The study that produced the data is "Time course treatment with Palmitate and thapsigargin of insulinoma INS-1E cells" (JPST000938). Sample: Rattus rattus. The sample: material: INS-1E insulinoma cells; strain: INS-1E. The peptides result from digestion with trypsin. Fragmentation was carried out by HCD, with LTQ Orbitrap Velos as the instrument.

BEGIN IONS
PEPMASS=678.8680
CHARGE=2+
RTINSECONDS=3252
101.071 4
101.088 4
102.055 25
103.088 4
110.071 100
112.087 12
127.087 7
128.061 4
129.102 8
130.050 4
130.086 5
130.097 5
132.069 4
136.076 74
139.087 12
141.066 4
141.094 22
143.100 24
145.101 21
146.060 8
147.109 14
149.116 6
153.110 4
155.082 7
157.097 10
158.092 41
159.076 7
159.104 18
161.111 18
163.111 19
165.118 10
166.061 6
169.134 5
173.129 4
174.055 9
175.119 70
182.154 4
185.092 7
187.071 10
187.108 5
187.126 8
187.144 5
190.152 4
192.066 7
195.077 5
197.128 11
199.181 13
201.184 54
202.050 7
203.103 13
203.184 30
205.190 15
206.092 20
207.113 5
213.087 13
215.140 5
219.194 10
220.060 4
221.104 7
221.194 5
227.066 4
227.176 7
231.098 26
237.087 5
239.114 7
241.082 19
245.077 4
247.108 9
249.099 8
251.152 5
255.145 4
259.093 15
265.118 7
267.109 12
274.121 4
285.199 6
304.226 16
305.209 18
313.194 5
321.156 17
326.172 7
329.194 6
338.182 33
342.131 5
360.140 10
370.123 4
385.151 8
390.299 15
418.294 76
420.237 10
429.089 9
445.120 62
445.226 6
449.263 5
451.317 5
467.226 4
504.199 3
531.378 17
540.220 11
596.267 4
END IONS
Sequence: [iTRAQ8plex]-LLTEEEYR - 99%
Modified residues: an iTRAQ 8-plex tag on the N-terminus
Calculated monoisotopic mass: 1355.7239 Da
Share of listed intensity explained: 31%
Bonds covered: 6 of 7
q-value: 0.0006
Fragment annotation: Imm-E (102.055), Imm-R-NH3 (112.087), Imm-Y (136.076), y1-NH3 (158.092), y1 (175.119), tag ion (305.209), y2-NH3 (321.156), y2 (338.182), int(TEE-H2O) (342.131), int(TEE) (360.140), a1 (390.299), b1 (418.294), y3 (467.226), b2 (531.378), y4 (596.267)